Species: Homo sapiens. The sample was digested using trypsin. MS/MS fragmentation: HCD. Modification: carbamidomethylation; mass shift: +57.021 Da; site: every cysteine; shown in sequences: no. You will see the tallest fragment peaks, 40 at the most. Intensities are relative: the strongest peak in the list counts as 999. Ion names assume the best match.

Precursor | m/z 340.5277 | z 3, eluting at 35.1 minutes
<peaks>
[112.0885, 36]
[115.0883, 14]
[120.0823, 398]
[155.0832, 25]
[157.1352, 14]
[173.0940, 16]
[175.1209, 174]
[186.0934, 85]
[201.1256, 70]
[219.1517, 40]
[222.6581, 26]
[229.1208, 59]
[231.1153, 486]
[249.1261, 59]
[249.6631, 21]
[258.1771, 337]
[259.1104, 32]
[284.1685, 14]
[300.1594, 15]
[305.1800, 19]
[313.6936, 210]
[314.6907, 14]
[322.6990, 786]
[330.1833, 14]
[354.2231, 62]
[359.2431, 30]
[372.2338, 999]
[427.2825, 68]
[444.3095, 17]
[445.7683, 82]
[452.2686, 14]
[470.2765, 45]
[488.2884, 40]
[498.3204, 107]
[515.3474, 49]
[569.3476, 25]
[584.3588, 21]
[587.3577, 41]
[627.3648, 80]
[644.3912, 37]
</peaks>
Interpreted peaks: 112.0885 (R-NH3 immonium); 120.0823 (F immonium); 175.1209 (y1+); 201.1256 (internal-VE-CO); 222.6581 (y3++); 229.1208 (internal-VE); 249.1261 (a2+); 249.6631 (y4-NH3++); 258.1771 (y4++); 259.1104 (b2-H2O+); 300.1594 (internal-VEA); 313.6936 (y5-H2O++); 322.6990 (y5++); 372.2338 (y6++); 427.2825 (y3-NH3+); 444.3095 (y3+); 445.7683 (y7++); 470.2765 (internal-EALR); 498.3204 (y4-NH3+); 515.3474 (y4+); 627.3648 (y5-NH3+); 644.3912 (y5+)
Peptide call: EFVEALRR
Conf.: near certain, 99%
Other possibilities: none found
Chemical formula: C45H74N14O13 | Theoretical neutral mass: 1018.5560 Da | Protein: Interferon-induced helicase C domain-containing protein 1 (IFIH1, Q9BYX4) | Organism: Homo sapiens | Observed mass: 1018.561 Da